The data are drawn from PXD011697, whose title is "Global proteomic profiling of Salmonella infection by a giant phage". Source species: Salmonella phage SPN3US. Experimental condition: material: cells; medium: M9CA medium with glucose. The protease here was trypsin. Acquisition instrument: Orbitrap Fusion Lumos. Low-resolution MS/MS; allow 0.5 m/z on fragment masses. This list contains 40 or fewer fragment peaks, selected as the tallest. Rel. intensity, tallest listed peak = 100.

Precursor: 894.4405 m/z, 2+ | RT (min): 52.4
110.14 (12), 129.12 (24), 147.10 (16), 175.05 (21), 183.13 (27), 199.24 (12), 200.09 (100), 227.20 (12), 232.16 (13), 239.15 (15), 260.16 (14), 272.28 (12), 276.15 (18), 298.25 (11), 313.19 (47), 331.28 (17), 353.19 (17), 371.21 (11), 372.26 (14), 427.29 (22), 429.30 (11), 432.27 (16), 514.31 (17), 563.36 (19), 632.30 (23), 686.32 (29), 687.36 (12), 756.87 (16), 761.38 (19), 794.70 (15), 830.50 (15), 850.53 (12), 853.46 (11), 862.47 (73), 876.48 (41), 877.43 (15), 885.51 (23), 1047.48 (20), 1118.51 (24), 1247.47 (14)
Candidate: AQILDEAK[Carbamidomethyl]TEAEQER
Confidence in the match: fairly confident
Alternative assignments: none
PTMs: carbamidomethylation on K8
Formula: C73H122N22O30
Calculated monoisotopic mass: 1786.8697 Da
Precursor mass error: -1.8 ppm
Share of listed intensity explained: 49%
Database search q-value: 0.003
Observed mass: 1786.866 Da
Residues whose order the peaks leave open: A1-Q2, L4-D5, A11-E12, Q13-E14
Identified fragments: 175.05 y1, 183.13 b2-NH3, 200.09 b2, 313.19 b3, 432.27 y3, 514.31 b9^2, 632.30 y5, 761.38 y6, 862.47 y7, 885.51 precursor-H2O^2, 1047.48 y8, 1118.51 y9, 1247.47 y10